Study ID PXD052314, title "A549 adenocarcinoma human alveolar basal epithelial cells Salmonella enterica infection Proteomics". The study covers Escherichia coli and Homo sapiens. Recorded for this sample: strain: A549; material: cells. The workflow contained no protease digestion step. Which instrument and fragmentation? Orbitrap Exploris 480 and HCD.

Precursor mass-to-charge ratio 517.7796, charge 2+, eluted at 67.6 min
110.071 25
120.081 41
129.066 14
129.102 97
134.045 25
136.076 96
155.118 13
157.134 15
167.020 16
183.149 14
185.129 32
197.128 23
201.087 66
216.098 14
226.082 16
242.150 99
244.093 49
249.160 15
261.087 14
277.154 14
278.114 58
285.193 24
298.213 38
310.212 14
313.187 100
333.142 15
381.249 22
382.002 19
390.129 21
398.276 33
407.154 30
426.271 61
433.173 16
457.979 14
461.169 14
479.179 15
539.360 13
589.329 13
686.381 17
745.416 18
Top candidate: GALALIYNEA
Confidence: high, 99%
Modifications: none
Protein: Protein S100-A6 (S100A6, P06703)
Species: Homo sapiens
Neutral mass: 1033.545 Da
Order not shown by the fragments: G1-A2, N8-A10
Explained peaks: 129.066 b_2 | 136.076 Imm-Y | 201.087 y_2-H2O | 242.150 b_3 | 285.193 a_4 | 298.213 int(LAL) | 313.187 b_4 | 333.142 y_3 | 398.276 a_5 | 407.154 int(YNE) | 426.271 b_5 | 479.179 y_4-NH3 | 539.360 b_6